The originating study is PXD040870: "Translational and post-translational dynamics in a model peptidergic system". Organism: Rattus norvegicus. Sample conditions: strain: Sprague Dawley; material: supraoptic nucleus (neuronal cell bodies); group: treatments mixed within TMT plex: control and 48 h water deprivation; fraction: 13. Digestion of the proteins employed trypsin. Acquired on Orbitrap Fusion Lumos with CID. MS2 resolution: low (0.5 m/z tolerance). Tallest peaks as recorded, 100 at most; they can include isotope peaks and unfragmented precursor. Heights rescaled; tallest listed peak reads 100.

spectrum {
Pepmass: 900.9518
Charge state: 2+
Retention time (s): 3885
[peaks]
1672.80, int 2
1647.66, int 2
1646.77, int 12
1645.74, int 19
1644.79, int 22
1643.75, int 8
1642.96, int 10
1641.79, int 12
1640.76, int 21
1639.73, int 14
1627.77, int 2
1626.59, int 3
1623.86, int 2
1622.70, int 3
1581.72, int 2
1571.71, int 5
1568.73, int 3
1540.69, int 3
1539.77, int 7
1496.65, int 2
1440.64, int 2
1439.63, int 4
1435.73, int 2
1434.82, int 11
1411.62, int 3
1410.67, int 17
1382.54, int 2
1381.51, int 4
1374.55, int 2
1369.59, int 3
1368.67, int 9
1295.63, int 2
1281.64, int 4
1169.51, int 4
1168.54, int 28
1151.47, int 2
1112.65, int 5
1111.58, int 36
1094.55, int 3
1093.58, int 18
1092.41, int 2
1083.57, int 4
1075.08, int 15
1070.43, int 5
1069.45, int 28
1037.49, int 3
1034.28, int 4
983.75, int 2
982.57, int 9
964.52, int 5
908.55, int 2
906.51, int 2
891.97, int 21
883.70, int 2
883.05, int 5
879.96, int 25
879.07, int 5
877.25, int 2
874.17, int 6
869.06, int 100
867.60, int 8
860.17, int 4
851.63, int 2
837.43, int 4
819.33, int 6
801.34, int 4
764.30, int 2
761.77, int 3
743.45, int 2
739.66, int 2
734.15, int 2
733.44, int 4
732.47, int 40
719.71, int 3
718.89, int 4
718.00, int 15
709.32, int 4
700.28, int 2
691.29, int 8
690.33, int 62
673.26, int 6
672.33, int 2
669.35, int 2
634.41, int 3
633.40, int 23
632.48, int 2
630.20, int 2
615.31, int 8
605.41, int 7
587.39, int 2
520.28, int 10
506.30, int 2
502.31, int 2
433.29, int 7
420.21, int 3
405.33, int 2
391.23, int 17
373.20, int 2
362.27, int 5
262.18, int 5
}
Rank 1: [+304.2071]-GASIVYSEPSDESR - 99%
Mods: a TMTpro tag on the N-terminus; Chemical formula: C70[13C]7H122N18[15N]2O29; Intensity explained: 53%; Cleavages seen: 10 of 13; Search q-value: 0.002; Species: Rattus norvegicus; Precursor neutral mass: 1799.889 Da; Residues the ladder does not order: Y6-S7, P9-S10, S13-R14
Fragment assignments:
690.33: y6
732.47: b5
1111.58: b8
1069.45: y9
1168.54: y10
633.40: b4
891.97: p-H2O 2+
1093.58: b8-H2O
391.23: y3
1410.67: b11
520.28: b3
982.57: b7
1368.67: y12
691.29: y6 isotope
615.31: b4-H2O
867.60: a6
605.41: a4
1539.77: b12
433.29: b2
819.33: y7
673.26: y6-NH3
1112.65: b8 isotope
1070.43: y9 isotope
262.18: y2
362.27: b1
964.52: b7-H2O
733.44: b5 isotope
1439.63: y13
1281.64: y11
1169.51: y10 isotope
1083.57: a8
801.34: y7-H2O
1094.55: b8-H2O isotope
1369.59: y12 isotope
1411.62: b11 isotope
634.41: b4 isotope
1540.69: b12 isotope
506.30: y4
983.75: b7 isotope
373.20: y3-H2O
1151.47: y10-NH3
405.33: a2
1295.63: b10
502.31: b3-H2O
672.33: y6-H2O
1440.64: y13 isotope